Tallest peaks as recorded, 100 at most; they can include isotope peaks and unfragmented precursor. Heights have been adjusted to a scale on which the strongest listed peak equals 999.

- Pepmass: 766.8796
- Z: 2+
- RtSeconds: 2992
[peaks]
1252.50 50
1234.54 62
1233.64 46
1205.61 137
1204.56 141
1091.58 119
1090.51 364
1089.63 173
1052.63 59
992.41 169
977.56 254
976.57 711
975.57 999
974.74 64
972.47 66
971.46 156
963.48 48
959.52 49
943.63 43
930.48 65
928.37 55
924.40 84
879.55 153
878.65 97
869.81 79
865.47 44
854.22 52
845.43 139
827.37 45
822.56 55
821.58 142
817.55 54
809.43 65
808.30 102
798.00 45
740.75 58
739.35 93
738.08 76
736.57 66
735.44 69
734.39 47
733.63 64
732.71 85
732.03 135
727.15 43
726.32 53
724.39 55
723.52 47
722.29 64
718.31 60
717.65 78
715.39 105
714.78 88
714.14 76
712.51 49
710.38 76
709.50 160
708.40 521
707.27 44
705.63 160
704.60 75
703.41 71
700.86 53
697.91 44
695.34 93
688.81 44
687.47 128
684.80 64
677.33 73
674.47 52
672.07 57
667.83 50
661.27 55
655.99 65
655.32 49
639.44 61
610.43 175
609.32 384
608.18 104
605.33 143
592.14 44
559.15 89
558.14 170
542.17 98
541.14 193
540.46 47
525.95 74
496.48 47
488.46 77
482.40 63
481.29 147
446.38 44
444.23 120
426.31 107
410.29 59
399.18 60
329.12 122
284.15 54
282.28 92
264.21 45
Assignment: C(+57.02)PADNPGLVQAQPR(+10.01)
P(correct): 99%
Modifications: carbamidomethylation on C1 and a heavy SILAC label on R14; Calculated monoisotopic mass: 1531.7441 Da; Mass error: +0.4 ppm; Intensity explained: 47%; Cleavages seen: 10 of 13; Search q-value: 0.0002; Protein's organism: Homo sapiens
Ions assigned:
* 264.21 = y2-18
* 282.28 = y2
* 329.12 = b3
* 410.29 = y3
* 444.23 = b4
* 481.29 = y4
* 482.40 = y4 isotope
* 541.14 = b5-17
* 558.14 = b5
* 609.32 = y5
* 610.43 = y5 isotope
* 655.32 = b6
* 695.34 = b7-17
* 708.40 = y6
* 709.50 = y6 isotope
* 808.30 = b8-17
* 809.43 = b8-17 isotope
* 821.58 = y7
* 822.56 = y7 isotope
* 878.65 = y8
* 924.40 = b9
* 975.57 = y9
* 976.57 = y9 isotope
* 1052.63 = b10
* 1089.63 = y10
* 1204.56 = y11
* 1233.64 = b12-18
* 1234.54 = b12-17

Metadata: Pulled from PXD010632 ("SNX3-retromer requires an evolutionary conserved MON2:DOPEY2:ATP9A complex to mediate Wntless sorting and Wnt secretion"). The sample comes from Homo sapiens. Conditions of this sample: strain: RPE-1; material: cell lysate; extract: GFP nanotrap immunoprecipitation; silac channels: GFP (light), GFP-SNX3 (medium), GFP-SNX12 (heavy). Digestion of the proteins employed trypsin. Instrument: LTQ Orbitrap Velos; fragmentation: CID. Fragment m/z values are accurate only to about 0.5.